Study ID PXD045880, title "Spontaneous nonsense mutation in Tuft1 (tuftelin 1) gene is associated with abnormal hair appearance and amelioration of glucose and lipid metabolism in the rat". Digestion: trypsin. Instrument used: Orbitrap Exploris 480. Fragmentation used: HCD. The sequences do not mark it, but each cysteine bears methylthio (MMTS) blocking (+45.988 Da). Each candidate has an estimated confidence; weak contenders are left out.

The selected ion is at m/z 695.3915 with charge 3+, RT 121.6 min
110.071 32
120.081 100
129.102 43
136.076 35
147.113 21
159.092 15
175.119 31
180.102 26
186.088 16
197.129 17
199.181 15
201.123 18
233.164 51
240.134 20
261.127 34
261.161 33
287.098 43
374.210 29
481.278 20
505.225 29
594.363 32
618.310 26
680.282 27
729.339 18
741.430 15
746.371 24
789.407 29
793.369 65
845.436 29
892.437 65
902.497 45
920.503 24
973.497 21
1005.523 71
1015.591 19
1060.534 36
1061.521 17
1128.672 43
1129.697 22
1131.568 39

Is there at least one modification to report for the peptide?
None to report.

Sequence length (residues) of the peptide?
21 residues long.

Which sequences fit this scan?
IFPAALQLVASGAVQLGEDGK (0.90)

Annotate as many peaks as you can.
imm F at 120.081, y1-H2O at 129.102, y1 at 147.113, a2 at 233.164, int(PAA) at 240.134, b2 at 261.161, int(PAALQ) at 481.278, y5 at 505.225, int(PAALQL) at 594.363, y6 at 618.310, y7-NH3 at 729.339, b7 at 741.430, y7 at 746.371, y8 at 845.436, y10 at 973.497, y11 at 1060.534, y12 at 1131.568

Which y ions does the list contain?
y1, y5, y6, y7, y8, y10, y11 and y12.

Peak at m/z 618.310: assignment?
Ion: y6. m/z: 618.310. Corresponds to the last 6 residues (LGEDGK), charge 1+.